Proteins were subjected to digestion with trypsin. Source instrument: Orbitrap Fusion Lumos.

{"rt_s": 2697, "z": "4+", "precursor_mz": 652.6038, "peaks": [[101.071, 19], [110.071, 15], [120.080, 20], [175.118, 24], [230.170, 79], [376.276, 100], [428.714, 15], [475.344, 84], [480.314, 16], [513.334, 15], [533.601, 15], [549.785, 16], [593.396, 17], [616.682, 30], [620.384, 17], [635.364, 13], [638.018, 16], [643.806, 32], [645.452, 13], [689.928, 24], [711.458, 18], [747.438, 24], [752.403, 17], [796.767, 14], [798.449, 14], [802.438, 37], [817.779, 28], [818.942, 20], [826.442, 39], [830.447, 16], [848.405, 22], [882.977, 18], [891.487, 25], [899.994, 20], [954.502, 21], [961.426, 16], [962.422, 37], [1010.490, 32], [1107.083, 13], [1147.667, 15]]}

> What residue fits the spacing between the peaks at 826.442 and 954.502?
The interval measures 128.060 and matches glutamine (Q), residue mass 128.059.

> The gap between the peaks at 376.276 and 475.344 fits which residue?
A difference of 99.068 is observed; it matches valine (V), residue mass 99.068.

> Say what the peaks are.
101.071 is imm. Q, 120.080 is imm. F, 230.170 is whole tag, 376.276 is y1, 475.344 is y2, 645.452 is y4, 689.928 is y8(2+), 747.438 is y9(2+), 798.449 is a7, 802.438 is y16(3+), 818.942 is y10-17(2+), 826.442 is b7, 882.977 is y11-17(2+), 891.487 is y11(2+), 954.502 is b8, 1010.490 is b15(2+)

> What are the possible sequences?
TTQRPLEQC[Carbamidomethyl]DFK[TMT6plex]DNGLVK[TMT6plex], probability 99%

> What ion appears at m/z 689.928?
Peak at m/z 689.928, assigned y8(2+): the last 8 residues (FKDNGLVK), charge 2+.